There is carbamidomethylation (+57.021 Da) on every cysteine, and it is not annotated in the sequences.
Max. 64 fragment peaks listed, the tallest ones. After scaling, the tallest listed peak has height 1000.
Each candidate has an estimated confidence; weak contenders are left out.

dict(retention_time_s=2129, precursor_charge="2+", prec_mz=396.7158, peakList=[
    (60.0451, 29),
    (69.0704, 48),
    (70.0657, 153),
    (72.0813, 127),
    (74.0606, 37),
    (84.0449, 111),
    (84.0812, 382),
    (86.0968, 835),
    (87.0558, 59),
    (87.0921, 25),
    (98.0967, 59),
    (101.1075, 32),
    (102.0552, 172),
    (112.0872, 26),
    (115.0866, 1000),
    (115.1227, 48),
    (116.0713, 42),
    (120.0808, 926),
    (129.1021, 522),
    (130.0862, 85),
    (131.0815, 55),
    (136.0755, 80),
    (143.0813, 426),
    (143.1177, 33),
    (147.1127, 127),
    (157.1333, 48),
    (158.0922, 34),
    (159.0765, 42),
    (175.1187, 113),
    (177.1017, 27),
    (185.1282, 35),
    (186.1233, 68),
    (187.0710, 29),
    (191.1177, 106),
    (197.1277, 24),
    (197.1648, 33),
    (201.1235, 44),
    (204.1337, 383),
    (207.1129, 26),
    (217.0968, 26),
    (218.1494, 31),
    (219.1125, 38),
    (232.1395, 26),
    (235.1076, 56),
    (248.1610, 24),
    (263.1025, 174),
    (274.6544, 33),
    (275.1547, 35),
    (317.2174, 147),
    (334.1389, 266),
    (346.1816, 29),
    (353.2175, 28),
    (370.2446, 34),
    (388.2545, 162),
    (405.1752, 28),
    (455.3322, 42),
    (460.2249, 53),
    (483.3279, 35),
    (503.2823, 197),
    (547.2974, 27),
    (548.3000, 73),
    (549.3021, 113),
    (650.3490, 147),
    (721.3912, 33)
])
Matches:
1. AAFDALGK (high)
Modifications: none
Formula: C36H57N9O11
Error: -0.9 ppm
Share of listed intensity explained: 76%
Backbone bonds with an ion: 7 of 7
Measured neutral mass: 791.417 Da
Explained peaks:
147.1127,y1 +K
204.1337,y2 +G
317.2174,y3 +L
388.2545,y4 +A
503.2823,y5 +D
650.3490,y6 +F
721.3912,y7 +A
143.0813,b2 +AA
405.1752,b4 +FD
129.1021,y1-H2O
130.0862,y1-NH3
186.1233,y2-H2O
370.2446,y4-H2O
115.0866,a2
157.1333,internal AL-CO
159.0765,internal DA-CO
185.1282,internal AL
187.0710,internal DA
191.1177,internal AF-CO
219.1125,internal AF
235.1076,internal FD-CO
263.1025,internal FD
334.1389,internal AFD
84.0812,imm. K-NH3
86.0968,imm. L/I
101.1075,imm. K
120.0808,imm. F

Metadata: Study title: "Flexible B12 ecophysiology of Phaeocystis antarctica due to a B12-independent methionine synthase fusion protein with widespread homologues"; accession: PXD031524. The origin of the sample is Phaeocystis antarctica. Digestion of the proteins employed trypsin. The spectra were recorded on Q Exactive.